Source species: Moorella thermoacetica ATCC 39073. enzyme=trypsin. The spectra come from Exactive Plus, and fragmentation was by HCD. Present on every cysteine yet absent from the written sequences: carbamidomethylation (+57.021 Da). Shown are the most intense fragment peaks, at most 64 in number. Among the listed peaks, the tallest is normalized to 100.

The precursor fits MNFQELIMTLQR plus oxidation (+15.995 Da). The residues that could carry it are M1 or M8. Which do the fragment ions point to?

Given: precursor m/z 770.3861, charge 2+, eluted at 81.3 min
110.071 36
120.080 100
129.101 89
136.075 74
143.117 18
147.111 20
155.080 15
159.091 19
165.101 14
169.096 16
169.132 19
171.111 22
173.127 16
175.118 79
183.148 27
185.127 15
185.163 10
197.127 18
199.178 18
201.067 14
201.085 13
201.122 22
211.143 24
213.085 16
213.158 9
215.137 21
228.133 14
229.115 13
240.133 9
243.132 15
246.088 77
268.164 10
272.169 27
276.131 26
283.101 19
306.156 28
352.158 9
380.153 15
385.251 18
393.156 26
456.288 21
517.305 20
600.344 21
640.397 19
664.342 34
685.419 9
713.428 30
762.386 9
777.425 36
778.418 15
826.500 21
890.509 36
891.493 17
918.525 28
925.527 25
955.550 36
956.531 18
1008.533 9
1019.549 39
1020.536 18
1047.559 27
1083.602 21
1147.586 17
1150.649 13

What is seen for b2 at 246.088, y7 at 890.509 and y8 at 1019.549 fits M8 and does not fit M1. The modification lies on M8, hence MNFQELIM[+15.9949]TLQR.

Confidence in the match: confident
Ions assigned: immonium F 120.080, y1 175.118, b2 246.088, y8 1019.549, y7 890.509, y6 777.425, y8-CH4SO 955.550, y5 664.342, y6-CH4SO 713.428, b3 393.156, y5-CH4SO 600.344, y9-CH4SO 1083.602, y4 517.305